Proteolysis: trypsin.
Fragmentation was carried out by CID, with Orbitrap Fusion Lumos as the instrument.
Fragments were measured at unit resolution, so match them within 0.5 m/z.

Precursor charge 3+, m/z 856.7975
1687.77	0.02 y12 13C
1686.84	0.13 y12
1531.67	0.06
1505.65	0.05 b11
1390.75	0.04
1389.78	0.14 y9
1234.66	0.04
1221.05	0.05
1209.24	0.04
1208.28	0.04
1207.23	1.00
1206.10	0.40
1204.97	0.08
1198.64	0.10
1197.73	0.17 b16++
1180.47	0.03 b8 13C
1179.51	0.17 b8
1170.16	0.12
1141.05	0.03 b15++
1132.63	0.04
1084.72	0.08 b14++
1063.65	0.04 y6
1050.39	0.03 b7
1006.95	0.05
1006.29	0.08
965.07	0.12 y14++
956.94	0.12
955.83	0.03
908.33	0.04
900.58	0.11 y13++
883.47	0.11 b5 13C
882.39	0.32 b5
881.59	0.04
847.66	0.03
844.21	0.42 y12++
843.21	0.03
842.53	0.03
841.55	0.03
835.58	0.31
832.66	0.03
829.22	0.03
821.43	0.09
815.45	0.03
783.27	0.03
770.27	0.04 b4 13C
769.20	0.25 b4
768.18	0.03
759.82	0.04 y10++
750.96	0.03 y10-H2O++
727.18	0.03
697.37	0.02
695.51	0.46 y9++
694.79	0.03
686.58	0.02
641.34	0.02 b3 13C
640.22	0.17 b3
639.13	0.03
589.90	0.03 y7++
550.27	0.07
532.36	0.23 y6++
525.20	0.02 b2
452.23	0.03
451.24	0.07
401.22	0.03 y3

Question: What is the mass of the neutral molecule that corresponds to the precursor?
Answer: Multiplying (m/z − 1.00728) by 3 gives a neutral mass of 2567.371 Da.

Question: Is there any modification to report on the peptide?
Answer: Modified: yes (a TMTpro tag on the N-terminus and a TMTpro tag on K12).

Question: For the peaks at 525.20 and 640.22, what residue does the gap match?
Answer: The distance between the peaks is 115.02, which fits the residue mass of aspartate (D), 115.03.

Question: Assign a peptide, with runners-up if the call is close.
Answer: [+304.2071]-GYDEIPAEPNDK[+304.2071]TEILR [99%]

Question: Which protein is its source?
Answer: Titin (TTN, Q8WZ42), residues 12268 to 12284.